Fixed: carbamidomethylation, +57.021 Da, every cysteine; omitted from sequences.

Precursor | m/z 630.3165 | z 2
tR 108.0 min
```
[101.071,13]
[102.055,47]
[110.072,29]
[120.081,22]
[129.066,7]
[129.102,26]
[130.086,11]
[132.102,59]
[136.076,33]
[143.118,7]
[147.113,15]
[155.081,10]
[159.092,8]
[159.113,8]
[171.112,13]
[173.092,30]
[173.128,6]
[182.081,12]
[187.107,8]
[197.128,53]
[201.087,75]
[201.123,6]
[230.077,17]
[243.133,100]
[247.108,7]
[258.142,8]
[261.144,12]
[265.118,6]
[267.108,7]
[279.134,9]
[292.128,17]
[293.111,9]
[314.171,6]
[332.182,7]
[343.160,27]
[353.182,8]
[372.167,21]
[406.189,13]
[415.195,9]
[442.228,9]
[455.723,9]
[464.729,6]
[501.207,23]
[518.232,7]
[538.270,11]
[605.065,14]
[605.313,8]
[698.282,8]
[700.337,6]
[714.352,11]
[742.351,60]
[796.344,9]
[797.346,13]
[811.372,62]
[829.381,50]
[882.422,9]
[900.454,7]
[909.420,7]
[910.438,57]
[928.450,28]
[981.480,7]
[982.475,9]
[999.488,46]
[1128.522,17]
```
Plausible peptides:
#1 AYHEQLSVAEI | 99%
Chemical formula: C56H86N14O19 | Explained intensity: 71% | Bonds covered: 7 of 10 | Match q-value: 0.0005
Annotated peaks: 132.102 -> y1, 261.144 -> y2, 332.182 -> y3, 372.167 -> b3, 501.207 -> b4, 742.351 -> b6, 829.381 -> b7, 415.195 -> b7^2+, 928.450 -> b8, 464.729 -> b8^2+, 999.488 -> b9, 1128.522 -> b10, 243.133 -> y2-H2O, 314.171 -> y3-H2O, 811.372 -> b7-H2O, 406.189 -> b7-H2O^2+, 910.438 -> b8-H2O, 455.723 -> b8-H2O^2+, 981.480 -> b9-H2O, 714.352 -> a6, 900.454 -> a8, 143.118 -> int VA-CO, 159.113 -> int SV-CO, 171.112 -> int VA, 173.092 -> int AE-CO, 173.128 -> int LS-CO, 187.107 -> int SV, 201.087 -> int AE, 201.123 -> int LS, 258.142 -> int SVA, 267.108 -> int HE, 101.071 -> immonium Q, 102.055 -> immonium E, 110.072 -> immonium H, 136.076 -> immonium Y, 982.475 -> b9-H2O 13C

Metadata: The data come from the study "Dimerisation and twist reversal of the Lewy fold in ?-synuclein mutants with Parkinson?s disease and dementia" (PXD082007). Sample origin: Homo sapiens. Sarkosyl-insoluble pellets dissolved in hexafluoroisopropanol, dried, reduced/alkylated in urea, digested with Lys-C then trypsin, desalted on C18/Poros R3 stage tips; label-free LC-MS/MS on Q Exactive Plus Orbitrap. Sample details: material: brain; extract: sarkosyl-insoluble fraction; method: label-free LC-MS/MS, Q Exactive Plus. Enzyme used for proteolysis: trypsin. Ions fragmented via HCD.